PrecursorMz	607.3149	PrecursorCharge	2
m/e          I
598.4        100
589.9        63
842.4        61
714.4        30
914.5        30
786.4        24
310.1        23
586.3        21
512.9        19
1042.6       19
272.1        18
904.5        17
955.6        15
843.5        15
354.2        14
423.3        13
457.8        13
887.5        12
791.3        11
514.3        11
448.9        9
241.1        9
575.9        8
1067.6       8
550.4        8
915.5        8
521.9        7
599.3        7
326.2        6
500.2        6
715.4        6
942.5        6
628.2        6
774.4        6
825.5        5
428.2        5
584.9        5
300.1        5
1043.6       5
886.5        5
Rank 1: [Carbamidomethyl]-GGSIQQYIYK (confidence 75%); else none of these (confidence 25%)
Observed mass: 1212.615 Da
Matched peaks:
598.4,prec-H2O^2+
842.4,y6
714.4,y5
310.1,y2
586.3,y4
512.9,y8-H2O^2+
1042.6,y8
904.5,b8
955.6,y7
843.5,y6 iso1
354.2,b4-H2O
423.3,y3
887.5,b8-NH3
791.3,b7
241.1,b3-H2O
1067.6,b9
550.4,y9^2+
521.9,y8^2+
500.2,b5
715.4,y5 iso1
628.2,b6
774.4,b7-NH3
825.5,y6-NH3
1043.6,y8 iso1
886.5,b8-H2O

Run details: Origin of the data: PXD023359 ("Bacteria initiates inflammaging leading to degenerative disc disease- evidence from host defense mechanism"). The sample was taken from Homo sapiens. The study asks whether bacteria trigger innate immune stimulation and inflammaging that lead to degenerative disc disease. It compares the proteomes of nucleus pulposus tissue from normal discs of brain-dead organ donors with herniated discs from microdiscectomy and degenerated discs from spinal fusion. Digestion enzyme: trypsin. Fragment spectra were generated by CID and measured on LTQ Orbitrap Velos. Fragments were measured at unit resolution, so match them within 0.5 m/z.